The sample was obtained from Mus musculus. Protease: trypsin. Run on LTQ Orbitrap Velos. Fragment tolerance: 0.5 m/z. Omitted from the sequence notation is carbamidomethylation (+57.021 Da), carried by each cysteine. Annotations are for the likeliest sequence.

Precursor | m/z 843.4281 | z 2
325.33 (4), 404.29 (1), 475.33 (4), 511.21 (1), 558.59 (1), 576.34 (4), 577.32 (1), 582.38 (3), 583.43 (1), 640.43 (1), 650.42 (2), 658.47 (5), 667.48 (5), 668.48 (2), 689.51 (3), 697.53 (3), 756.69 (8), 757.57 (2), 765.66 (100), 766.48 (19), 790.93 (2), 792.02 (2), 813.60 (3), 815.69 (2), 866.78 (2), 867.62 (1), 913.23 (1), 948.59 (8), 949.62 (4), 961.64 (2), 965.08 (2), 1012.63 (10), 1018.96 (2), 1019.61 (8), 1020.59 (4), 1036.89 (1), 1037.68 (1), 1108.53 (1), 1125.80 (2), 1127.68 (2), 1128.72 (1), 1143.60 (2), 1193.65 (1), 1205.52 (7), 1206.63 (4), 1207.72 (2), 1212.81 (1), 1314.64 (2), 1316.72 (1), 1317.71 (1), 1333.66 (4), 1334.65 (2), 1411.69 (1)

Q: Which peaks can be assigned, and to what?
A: y3 (404.29) | y4 (475.33) | y5 (576.34) | y6 (689.51) | y9 (948.59) | y10 (1019.61) | y11 (1205.52) | y12 (1333.66) | y14++ (765.66) | b6 (667.48) | y12-H2O++ (658.47) | y14-H2O++ (756.69) | a4 (325.33) | y5 isotope (577.32) | b6 isotope (668.48) | y9 isotope (949.62) | y10 isotope (1020.59) | y11 isotope (1206.63) | y12 isotope (1334.65)

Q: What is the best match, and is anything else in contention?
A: GVPVQWADGSLTAEQK 99%

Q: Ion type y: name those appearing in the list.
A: y3, y4, y5, y6, y9, y10, y11, y12 and y14.